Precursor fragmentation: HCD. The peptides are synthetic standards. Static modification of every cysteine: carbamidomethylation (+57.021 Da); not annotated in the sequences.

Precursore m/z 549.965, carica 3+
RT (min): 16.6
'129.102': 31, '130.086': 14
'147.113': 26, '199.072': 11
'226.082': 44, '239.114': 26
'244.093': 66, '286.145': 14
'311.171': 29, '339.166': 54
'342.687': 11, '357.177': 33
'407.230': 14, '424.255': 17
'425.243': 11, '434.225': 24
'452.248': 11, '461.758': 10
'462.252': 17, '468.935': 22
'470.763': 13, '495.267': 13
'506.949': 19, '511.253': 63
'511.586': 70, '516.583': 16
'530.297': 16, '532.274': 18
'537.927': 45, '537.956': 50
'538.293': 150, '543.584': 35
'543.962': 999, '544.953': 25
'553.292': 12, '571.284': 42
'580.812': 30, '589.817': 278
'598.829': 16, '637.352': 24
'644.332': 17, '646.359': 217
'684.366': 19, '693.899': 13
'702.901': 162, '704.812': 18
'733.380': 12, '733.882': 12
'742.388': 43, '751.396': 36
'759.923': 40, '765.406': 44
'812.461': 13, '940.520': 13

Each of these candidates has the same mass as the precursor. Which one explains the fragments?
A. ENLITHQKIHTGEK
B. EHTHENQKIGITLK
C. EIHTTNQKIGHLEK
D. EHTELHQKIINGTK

A, ENLITHQKIHTGEK.

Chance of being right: 0.99
Peak identities:
m/z 147.113: y1
m/z 434.225: y4
m/z 571.284: y5
m/z 286.145: y5^2+
m/z 684.366: y6
m/z 342.687: y6^2+
m/z 812.461: y7
m/z 940.520: y8
m/z 470.763: y8^2+
m/z 589.817: y10^2+
m/z 646.359: y11^2+
m/z 702.901: y12^2+
m/z 468.935: y12^3+
m/z 759.923: y13^2+
m/z 506.949: y13^3+
m/z 244.093: b2
m/z 357.177: b3
m/z 751.396: b13^2+
m/z 129.102: y1-18
m/z 130.086: y1-17
m/z 461.758: y8-18^2+
m/z 462.252: y8-17^2+
m/z 580.812: y10-18^2+
m/z 637.352: y11-18^2+
m/z 693.899: y12-18^2+
m/z 226.082: b2-18
m/z 339.166: b3-18
m/z 452.248: b4-18
m/z 530.297: b9-18^2+
m/z 598.829: b10-18^2+
m/z 742.388: b13-18^2+
m/z 543.962: parent-18^3+
m/z 239.114: internal TH
m/z 495.267: internal THQK